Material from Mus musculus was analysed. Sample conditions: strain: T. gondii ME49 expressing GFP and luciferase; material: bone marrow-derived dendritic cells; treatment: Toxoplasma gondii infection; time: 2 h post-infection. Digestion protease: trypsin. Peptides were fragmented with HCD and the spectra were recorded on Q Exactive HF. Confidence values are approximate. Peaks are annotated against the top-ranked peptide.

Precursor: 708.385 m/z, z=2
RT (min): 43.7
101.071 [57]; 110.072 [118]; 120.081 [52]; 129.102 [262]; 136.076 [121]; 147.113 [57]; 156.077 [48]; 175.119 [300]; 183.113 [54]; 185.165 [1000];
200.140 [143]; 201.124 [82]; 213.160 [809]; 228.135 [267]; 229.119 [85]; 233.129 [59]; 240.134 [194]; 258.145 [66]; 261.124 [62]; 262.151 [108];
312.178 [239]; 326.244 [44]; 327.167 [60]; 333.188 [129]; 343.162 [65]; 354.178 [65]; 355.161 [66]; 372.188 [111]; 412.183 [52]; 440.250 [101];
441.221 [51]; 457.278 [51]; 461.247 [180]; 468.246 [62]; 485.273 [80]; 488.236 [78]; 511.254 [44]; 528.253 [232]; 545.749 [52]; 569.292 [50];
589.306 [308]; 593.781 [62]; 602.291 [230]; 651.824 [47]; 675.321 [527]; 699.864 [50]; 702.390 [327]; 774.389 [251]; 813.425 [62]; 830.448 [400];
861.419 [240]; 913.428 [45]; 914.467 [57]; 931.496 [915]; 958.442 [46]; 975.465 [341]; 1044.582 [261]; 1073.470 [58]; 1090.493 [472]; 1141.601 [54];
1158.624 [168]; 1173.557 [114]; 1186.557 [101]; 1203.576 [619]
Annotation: 175.119 = y1, 262.151 = y2, 333.188 = y3, 461.247 = y4, 589.306 = y5, 702.390 = y6, 830.448 = y7, 931.496 = y8, 1044.582 = y9, 1158.624 = y10, 258.145 = b3, 372.188 = b4, 485.273 = b5, 813.425 = y7-NH3, 914.467 = y8-NH3, 1141.601 = y10-NH3, 240.134 = b3-H2O, 354.178 = b4-H2O, 355.161 = b4-NH3, 468.246 = b5-NH3, 569.292 = b6-NH3, 457.278 = a5, 101.071 = imm(Q)
Possible peptides:
1. GSLNLTQLQQASR (99%)
Mods: none; Explained intensity: 35%; Residues the ladder does not order: G1-L3
Looks chimeric with: IVLDNSVFSEHR [z=2] - 213.160 = b2, 312.178 = y2, 326.244 = b3, 441.221 = y3, 528.253 = y4, 675.321 = y5, 774.389 = y6, 861.419 = y7, 975.465 = y8, 1090.493 = y9, 1203.576 = y10